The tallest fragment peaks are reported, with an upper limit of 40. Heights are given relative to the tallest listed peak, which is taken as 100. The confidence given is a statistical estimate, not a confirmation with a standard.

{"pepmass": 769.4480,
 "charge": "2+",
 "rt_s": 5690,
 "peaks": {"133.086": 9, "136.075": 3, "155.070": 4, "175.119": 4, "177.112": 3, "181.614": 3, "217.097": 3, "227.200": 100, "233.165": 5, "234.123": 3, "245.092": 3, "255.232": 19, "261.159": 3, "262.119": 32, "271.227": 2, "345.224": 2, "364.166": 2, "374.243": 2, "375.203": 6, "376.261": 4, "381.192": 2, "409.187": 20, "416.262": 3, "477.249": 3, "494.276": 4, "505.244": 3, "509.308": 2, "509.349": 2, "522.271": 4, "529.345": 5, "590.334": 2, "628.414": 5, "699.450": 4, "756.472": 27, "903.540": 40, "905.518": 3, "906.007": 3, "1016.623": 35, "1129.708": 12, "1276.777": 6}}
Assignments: 175.12 = y1, 345.22 = y3, 416.26 = y4, 529.35 = y5, 628.41 = y6, 699.45 = y7, 756.47 = y8, 903.54 = y9, 1016.62 = y10, 1129.71 = y11, 1276.78 = y12, 262.12 = b2, 409.19 = b3, 522.27 = b4, 245.09 = b2-NH3, 505.24 = b4-NH3, 234.12 = a2, 381.19 = a3, 494.28 = a4, 233.17 = int. FI-CO, 261.16 = int. FI, 374.24 = int. FIL, 375.20 = int. NFI
Possible identities:
1) FNFILFGAVIAAVR 99%
Modified residues: none
Calculated monoisotopic mass: 1536.8817 Da
Mass error: -0.1 ppm
Share of listed intensity explained: 58%
Bonds covered: 11 of 13
Source protein: RH17559p (Tom5, Q8IRD0)
Protein's organism: Drosophila melanogaster
Neutral mass: 1536.881 Da

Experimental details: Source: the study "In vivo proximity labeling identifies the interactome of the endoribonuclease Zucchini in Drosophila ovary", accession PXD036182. In terms of species, the sample is from Drosophila melanogaster. The sample: material: ovary; genotype: transgenic Zucchini-TurboID; treatment: bait: Zucchini-TurboID; extract: streptavidin-enriched biotinylated peptides. Enzymatic digestion was performed using trypsin. Instrument: Orbitrap Eclipse, HCD.